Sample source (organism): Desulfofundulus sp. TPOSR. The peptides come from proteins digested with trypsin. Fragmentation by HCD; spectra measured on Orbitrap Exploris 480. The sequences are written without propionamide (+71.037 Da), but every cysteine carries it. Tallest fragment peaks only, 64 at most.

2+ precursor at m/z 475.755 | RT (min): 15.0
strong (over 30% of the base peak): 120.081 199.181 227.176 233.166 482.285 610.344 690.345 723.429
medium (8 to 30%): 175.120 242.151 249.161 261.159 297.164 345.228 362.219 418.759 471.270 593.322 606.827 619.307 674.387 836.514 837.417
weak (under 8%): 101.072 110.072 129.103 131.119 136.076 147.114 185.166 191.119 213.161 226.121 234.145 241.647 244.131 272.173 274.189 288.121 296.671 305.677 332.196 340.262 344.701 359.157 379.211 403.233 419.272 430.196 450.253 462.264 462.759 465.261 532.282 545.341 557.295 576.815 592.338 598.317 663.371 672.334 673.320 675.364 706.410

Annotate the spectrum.
147.11: y(1) | 403.23: y(4) | 532.28: y(5) | 837.42: y(8) | 261.16: b(2) | 332.20: b(3) | 619.31: b(6) | 690.35: b(7) | 129.10: y(1)-H2O | 244.13: y(2)-NH3 | 673.32: y(7)-NH3 | 672.33: b(7)-H2O | 233.17: a(2) | 288.12: int(ASE) | 359.16: int(ASEA) | 120.08: F immonium

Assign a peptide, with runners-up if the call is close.
  LFASEAANK, secure, 99%

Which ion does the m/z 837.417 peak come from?
That peak, m/z 837.417, is y(8): the last 8 residues (FASEAANK), charge 1+.

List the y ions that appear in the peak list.
y1, y4, y5 and y8.

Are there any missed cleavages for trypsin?
None.